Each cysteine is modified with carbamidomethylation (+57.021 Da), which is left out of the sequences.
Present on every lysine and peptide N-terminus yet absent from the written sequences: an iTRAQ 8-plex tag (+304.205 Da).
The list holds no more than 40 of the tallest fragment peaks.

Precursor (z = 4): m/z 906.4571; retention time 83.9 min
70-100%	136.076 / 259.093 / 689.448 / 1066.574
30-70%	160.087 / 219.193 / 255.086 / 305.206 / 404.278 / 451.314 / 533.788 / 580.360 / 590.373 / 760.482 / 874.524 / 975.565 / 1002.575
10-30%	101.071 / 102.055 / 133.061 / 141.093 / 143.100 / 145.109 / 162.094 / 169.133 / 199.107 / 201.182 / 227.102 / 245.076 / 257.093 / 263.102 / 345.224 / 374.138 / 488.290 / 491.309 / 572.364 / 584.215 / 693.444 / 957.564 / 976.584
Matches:
#1 VSVVANTPSGPVEAFDFDEYQPEM(ox)LEK (fair)
#2 VSVVANTPSGPVEAFDFDEYQP(ox)EMLEK (speculative)
From protein: Collagen alpha-3(VI) chain (COL6A3, P12111)
Position in protein: 1887-1913
Species: Homo sapiens
Explained peaks (first sequence): 101.071 imm(Q), 102.055 imm(E), 136.076 imm(Y), 199.107 int(TP), 227.102 int(PE), 245.076 int(DE), 263.102 int(FD), 374.138 int(PEM(ox)), 404.278 b1, 451.314 y1, 491.309 b2, 533.788 y6 2+, 572.364 b3-H2O, 580.360 y2, 590.373 b3, 689.448 b4, 693.444 y3, 760.482 b5, 874.524 b6, 957.564 b7-H2O, 975.565 b7, 1002.575 y6-CH4SO, 1066.574 y6

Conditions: The sample is from Homo sapiens. The sample: material: uterosacral ligament connective tissue. For digestion, trypsin was used. Instrument | Q Exactive.